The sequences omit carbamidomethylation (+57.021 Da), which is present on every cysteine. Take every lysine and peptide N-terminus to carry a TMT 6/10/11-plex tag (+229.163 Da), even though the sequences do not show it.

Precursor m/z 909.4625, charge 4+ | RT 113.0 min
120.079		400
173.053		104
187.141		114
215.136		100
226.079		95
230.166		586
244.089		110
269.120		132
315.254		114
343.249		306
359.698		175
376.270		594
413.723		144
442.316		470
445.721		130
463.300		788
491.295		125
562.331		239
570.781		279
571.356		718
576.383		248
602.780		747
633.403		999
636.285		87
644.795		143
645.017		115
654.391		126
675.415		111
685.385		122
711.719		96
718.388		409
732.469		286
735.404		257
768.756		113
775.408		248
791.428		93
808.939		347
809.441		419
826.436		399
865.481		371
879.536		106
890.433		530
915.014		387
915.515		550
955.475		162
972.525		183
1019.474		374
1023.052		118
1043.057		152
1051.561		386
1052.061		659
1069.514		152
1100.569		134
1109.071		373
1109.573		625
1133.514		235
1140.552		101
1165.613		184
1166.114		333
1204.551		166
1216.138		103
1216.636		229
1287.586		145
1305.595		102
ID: IVEM(ox)GDENATLDGTDVLFTGREFFVGLSK
How sure: 99%
PTMs: oxidation on M4
Elemental formula: C156[13C]8H258N36[15N]2O52S
Cleavages seen: 24 of 28
Organism: Mus musculus
Identified fragments: 120.079 (imm(F)) | 173.053 (int(GD)) | 187.141 (int(TL-CO)) | 215.136 (int(TL)) | 226.079 (int(EN-H2O)) | 230.166 (intact tag) | 244.089 (int(EN)) | 315.254 (a1) | 343.249 (b1) | 376.270 (y1) | 442.316 (b2) | 463.300 (y2) | 571.356 (b3) | 576.383 (y3) | 633.403 (y4) | 654.391 (b4-CH4SO) | 718.388 (b4) | 732.469 (y5) | 735.404 (y11++) | 775.408 (b5) | 808.939 (y12++) | 809.441 (y12++ iso1) | 826.436 (b6-CH4SO) | 865.481 (y13++) | 879.536 (y6) | 890.433 (b6) | 915.014 (y14++) | 915.515 (y14++ iso1) | 955.475 (b7-CH4SO) | 972.525 (y15++) | 1019.474 (b7) | 1023.052 (y16++) | 1051.561 (y17++) | 1052.061 (y17++ iso1) | 1069.514 (b8-CH4SO) | 1100.569 (y18-NH3++) | 1109.071 (y18++) | 1109.573 (y18++ iso1) | 1133.514 (b8) | 1140.552 (b9-CH4SO) | 1165.613 (y19++) | 1166.114 (y19++ iso1) | 1204.551 (b9) | 1216.138 (y20++) | 1216.636 (y20++ iso1) | 1287.586 (b10-H2O) | 1305.595 (b10)

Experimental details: The sample was obtained from Mus musculus. The sample: run type: fraction series; material: striatum; mixed conditions: vehicle + L-dopa and sitagliptin + L-dopa; fraction: fraction 07. Cleavage enzyme: trypsin. The instrument in this experiment was Orbitrap Exploris 240; ions were fragmented by HCD.